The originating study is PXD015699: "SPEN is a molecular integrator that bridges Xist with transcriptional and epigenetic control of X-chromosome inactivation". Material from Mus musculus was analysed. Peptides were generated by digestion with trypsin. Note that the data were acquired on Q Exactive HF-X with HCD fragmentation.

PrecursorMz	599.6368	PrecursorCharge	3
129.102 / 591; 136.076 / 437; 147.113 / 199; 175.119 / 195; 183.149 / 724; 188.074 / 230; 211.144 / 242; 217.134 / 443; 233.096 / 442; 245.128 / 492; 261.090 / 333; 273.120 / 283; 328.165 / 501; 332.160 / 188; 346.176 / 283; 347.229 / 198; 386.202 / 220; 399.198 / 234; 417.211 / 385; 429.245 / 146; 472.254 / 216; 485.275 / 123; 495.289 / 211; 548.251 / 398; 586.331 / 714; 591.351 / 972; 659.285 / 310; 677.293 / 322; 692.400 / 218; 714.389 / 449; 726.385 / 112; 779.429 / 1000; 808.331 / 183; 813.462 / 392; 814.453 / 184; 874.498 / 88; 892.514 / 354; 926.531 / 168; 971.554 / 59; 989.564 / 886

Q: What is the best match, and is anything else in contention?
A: MEPFTAMPLSTPFSLK - 0.99

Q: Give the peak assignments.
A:
ion	m/z
y7+	779.429
y5+	591.351
y9+	989.564
int. PL-CO	183.149
y1-H2O+	129.102
int. PFT-H2O	328.165
int. PF	245.128
int. PF-CO	217.134
a2+	233.096
int. PFTAM	548.251
int. PFTA	417.211
y8+	892.514
b2+	261.090
b6+	677.293
b6-H2O+	659.285
int. PFT	346.176
int. PL	211.144
y6+	692.400
y9++	495.289
y1+	147.113
y3+	347.229
int. PFS	332.160
b7+	808.331
y8-H2O+	874.498
y9-H2O+	971.554